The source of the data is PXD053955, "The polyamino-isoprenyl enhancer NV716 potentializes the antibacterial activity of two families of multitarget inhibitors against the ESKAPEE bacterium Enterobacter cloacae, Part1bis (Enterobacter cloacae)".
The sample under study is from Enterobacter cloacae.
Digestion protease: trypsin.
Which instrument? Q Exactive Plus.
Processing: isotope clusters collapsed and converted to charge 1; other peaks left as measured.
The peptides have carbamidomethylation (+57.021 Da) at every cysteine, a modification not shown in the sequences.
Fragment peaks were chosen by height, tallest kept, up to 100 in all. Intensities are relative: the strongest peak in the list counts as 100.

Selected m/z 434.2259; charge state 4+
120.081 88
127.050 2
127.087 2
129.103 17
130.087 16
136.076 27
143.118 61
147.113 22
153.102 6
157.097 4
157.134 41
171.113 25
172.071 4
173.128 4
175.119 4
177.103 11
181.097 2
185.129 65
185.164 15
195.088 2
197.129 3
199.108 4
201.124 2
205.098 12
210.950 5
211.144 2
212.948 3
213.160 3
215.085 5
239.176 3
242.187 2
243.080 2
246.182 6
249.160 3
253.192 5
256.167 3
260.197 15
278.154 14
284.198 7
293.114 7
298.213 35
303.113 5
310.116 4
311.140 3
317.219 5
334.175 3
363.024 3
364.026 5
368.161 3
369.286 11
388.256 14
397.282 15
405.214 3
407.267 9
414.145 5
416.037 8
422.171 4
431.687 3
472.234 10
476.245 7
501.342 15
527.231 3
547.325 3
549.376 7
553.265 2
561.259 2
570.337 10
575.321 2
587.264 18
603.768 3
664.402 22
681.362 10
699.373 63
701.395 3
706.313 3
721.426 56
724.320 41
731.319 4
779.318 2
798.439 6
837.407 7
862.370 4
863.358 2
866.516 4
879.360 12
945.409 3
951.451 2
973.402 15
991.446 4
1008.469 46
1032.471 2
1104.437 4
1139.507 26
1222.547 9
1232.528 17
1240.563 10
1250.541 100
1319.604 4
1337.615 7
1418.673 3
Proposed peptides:
1) IALVPTMGNLHDGHMK (0.99)
Modifications: none; Calculated monoisotopic mass: 1732.8753 Da; Mass error: -0.5 ppm; Bond coverage: 13 of 15; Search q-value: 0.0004; From protein: Pantothenate synthetase (panC, A0AB37VJW8); Protein's organism: Enterobacter cloacae; Neutral mass: 1732.874 Da
Annotation:
y1-H2O: 129.103
y1-NH3: 130.087
y1: 147.113
a2: 157.134
b2: 185.129
y2: 278.154
ALV internal: 284.198
b3: 298.213
MGN internal: 303.113
HDG internal: 310.116
a4: 369.286
b4: 397.282
y4: 472.234
y10-H2O++: 561.259
y5: 587.264
y6-H2O: 706.313
y6: 724.320
y7: 837.407
y8: 951.451
y9-NH3: 991.446
y9: 1008.469
y10: 1139.507
y11-H2O: 1222.547
y11: 1240.563
y12-H2O: 1319.604
y12: 1337.615
y13-H2O: 1418.673